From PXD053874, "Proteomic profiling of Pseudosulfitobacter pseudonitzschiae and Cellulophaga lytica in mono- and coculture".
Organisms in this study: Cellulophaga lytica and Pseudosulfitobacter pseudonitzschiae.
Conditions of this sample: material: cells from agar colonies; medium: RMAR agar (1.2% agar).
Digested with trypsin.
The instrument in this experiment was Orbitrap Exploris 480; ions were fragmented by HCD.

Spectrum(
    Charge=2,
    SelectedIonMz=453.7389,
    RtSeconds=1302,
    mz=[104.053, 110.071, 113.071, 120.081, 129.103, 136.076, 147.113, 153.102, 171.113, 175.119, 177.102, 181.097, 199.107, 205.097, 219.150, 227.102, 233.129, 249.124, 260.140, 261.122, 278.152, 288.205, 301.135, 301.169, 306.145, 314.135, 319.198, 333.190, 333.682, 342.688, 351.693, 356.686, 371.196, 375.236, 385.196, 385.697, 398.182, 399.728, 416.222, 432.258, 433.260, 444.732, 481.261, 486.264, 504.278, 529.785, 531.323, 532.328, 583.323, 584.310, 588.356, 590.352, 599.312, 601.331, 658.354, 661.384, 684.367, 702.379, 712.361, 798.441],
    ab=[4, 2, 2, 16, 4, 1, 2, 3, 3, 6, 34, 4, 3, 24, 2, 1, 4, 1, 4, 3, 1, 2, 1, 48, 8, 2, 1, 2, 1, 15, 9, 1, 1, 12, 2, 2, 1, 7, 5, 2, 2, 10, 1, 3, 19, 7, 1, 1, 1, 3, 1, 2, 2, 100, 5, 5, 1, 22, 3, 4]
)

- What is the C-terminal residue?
  Arginine, written R.

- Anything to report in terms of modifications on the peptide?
  No, none to report.

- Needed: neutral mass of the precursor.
  Taking the proton mass 1.00728 off the m/z and then multiplying by 2 gives 905.463 Da.

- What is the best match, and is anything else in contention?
  GFTPESIR
Confidence in the match: firm
Next best: nothing close

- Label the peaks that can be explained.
  imm F = 120.081, internal TP-CO = 171.113, y1 = 175.119, a2 = 177.102, internal TP-H2O = 181.097, internal TP = 199.107, b2 = 205.097, internal PE = 227.102, internal FT = 249.124, a3 = 278.152, y2 = 288.205, y5++ = 301.169, b3 = 306.145, internal PES = 314.135, y6-H2O++ = 342.688, y6++ = 351.693, y3 = 375.236, y7-H2O++ = 416.222, parent-H2O++ = 444.732, y4-H2O = 486.264, y4 = 504.278, y5-H2O = 583.323, y5-NH3 = 584.310, y5 = 601.331, y6-H2O = 684.367, y6 = 702.379